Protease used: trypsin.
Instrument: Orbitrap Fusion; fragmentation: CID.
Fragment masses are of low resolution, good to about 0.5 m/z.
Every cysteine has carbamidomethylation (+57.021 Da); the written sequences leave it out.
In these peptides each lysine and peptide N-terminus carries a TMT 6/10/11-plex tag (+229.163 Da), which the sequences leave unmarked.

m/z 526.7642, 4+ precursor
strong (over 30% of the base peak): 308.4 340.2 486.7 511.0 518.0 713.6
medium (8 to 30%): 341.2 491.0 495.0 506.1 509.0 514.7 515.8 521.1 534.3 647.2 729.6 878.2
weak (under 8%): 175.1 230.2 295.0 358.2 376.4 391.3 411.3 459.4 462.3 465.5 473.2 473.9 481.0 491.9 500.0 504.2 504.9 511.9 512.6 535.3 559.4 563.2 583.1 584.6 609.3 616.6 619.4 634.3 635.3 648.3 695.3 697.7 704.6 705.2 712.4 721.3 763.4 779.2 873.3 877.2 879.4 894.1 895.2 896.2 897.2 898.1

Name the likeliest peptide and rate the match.
SGCIPENHGEDM[+15.9949]RK, 0.99

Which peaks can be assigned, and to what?
376.4 y1, 340.2 y3++, 491.0 y6++, 559.4 y7++, 729.6 y10++, 486.7 y10+++, 534.3 b3, 647.2 b4, 713.6 b11++, 506.1 a3, 535.3 b3 13C, 648.3 b4 13C

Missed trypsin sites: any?
Yes, 1; the enzyme did not cut after R13.

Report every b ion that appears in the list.
b3, b4 and b11.